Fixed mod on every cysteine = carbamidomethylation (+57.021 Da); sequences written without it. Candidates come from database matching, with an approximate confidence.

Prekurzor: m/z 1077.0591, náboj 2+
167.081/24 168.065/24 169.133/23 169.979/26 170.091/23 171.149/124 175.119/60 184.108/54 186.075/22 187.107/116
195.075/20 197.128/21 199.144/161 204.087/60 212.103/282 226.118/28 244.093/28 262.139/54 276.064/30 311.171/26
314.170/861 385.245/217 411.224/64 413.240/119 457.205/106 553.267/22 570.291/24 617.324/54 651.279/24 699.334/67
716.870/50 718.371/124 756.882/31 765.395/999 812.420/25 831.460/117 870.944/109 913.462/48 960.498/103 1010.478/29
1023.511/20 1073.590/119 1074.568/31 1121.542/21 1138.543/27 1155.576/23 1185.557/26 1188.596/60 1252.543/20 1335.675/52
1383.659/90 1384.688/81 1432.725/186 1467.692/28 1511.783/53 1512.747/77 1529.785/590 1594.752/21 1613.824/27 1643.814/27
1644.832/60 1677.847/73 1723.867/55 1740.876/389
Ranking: {"VVDVPNPPFDLELTNQLDK": "99%"}
Molecular formula: C97H153N23O32
Theoretical neutral mass: 2152.1052 Da
Backbone bonds with an ion: 14 of 18
From protein: Isoform 2 of Neuronal cell adhesion molecule (Nrcam, Q810U4-2)
Organism: Mus musculus
Residues the ladder does not order: N15-L17, D18-K19
Fragment matches:
mz,ion
765.395,y13²⁺
314.170,b3
1529.785,y13
1740.876,y15
212.103,int PN
385.245,a4
1432.725,y12
199.144,b2
171.149,a2
718.371,y6
1073.590,y9
413.240,b4
831.460,y7
870.944,y15²⁺
457.205,int PPFD
960.498,y8
1512.747,y13-NH3
699.334,int PPFDLE
411.224,int VDVP
1188.596,y10
184.108,int PN-CO
262.139,y2
617.324,y5
1511.783,y13-H2O
1335.675,y11
716.870,y12²⁺
756.882,y13-NH3²⁺
1643.814,y14
311.171,int VPN
570.291,int PPFDL
169.133,int VP-CO
197.128,int VP
Probably co-isolated: QDSFPISLEQAVTDAAM(+15.99)TSK [z=2] - b2 244.093, y5 553.267, y10 1010.478, y11 1138.543, y14 1467.692

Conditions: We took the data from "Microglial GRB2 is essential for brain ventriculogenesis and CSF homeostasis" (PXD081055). The sample comes from Mus musculus. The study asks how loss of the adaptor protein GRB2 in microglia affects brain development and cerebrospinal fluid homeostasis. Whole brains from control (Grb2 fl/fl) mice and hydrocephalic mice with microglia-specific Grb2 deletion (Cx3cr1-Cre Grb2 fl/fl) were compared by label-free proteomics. Sample conditions: material: whole brain; genotype: wild type (Grb2 fl/fl control). Protease: trypsin. The instrument was Q Exactive Plus, and the fragmentation method was HCD.